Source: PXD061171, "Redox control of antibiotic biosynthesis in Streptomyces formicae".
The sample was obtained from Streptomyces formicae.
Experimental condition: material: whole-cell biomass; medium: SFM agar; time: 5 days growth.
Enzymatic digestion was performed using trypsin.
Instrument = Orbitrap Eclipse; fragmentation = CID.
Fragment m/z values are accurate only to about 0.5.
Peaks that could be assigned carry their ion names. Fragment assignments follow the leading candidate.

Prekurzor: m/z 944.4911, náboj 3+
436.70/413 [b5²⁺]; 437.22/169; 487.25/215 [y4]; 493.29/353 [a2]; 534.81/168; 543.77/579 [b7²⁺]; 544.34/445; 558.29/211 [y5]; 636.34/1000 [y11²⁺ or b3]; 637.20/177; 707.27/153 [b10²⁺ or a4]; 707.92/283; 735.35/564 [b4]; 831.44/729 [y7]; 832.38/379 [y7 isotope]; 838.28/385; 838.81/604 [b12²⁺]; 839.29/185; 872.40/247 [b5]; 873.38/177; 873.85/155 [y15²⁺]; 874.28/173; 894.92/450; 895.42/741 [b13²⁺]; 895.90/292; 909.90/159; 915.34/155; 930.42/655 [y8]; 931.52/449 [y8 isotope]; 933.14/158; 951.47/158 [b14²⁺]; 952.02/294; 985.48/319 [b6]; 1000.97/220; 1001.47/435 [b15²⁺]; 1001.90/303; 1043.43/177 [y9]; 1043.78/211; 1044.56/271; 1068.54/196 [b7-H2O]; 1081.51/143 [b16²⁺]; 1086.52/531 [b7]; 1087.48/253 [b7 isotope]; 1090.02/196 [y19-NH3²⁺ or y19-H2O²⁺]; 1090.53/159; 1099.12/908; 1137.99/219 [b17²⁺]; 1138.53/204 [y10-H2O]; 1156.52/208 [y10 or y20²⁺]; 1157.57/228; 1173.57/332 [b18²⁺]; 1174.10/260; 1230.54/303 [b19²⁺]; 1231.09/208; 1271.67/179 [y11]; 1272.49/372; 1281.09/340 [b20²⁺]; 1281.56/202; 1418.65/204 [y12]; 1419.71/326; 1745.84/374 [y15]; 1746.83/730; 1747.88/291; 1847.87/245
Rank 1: [TMTpro]-SEDVHLTPTEFDLLVC[Carbamidomethyl]LANTPR
Match probability: 0.99
Other possibilities: none
Formula: C118[13C]7H200N30[15N]2O40S; Calculated monoisotopic mass: 2830.4496 Da; Mass error: +0.7 ppm; Explained intensity: 59%; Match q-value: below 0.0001; Neutral mass: 2830.451 Da